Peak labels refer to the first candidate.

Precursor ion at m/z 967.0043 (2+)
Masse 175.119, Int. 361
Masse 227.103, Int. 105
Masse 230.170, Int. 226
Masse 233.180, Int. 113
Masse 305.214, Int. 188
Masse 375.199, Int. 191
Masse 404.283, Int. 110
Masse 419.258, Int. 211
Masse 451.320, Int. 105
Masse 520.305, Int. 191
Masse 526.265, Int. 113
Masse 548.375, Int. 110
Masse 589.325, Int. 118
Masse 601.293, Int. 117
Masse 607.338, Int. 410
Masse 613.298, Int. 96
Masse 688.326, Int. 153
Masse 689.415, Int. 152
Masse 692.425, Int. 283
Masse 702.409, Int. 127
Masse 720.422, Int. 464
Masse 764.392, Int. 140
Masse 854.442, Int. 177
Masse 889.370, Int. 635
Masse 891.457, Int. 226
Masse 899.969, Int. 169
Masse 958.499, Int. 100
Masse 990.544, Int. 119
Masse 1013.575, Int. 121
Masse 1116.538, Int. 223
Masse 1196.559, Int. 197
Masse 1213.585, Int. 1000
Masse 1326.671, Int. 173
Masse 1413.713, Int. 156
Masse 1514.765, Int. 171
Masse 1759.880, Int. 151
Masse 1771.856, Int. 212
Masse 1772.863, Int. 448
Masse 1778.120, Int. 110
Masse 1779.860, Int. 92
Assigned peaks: y1 at 175.12 | internal PE at 227.10 | cleaved tag at 305.21 | y3 at 375.20 | b1 at 419.26 | b2 at 520.31 | internal PPLW(+31.99) at 526.27 | b3-H2O at 589.33 | y5 at 601.29 | b3 at 607.34 | internal PPLW(+31.99)S at 613.30 | y6 at 688.33 | a4 at 692.43 | b4-H2O at 702.41 | b4 at 720.42 | y7-NH3 at 889.37 | precursor-NH3²⁺ at 958.50 | y9 at 1116.54 | y10-NH3 at 1196.56 | y10 at 1213.59 | y11 at 1326.67 | y12 at 1413.71
Plausible peptides:
1. (+304.21)-NTSLPPLW(+31.99)SPEAER, probability 85%
Chemical formula: C79[13C]7H134N20[15N]2O28 | Calculated mass: 1931.9913 Da | Precursor mass error: +1.4 ppm | Protein: Nuclear pore complex protein Nup153 (Nup153, E9Q3G8) | Taxon: Mus musculus | Observed mass: 1931.994 Da

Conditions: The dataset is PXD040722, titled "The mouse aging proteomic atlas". The sample is from Mus musculus. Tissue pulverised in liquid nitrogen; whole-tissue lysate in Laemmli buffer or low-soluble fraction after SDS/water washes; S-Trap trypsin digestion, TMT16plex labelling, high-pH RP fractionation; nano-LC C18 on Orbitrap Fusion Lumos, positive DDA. Conditions of this sample: strain: C57BL/6J; genotype: wild type; mixed in run: ages 6, 15, 24 and 30 months. Proteolysis was carried out with trypsin. Mass spectrometer used: Orbitrap Fusion Lumos.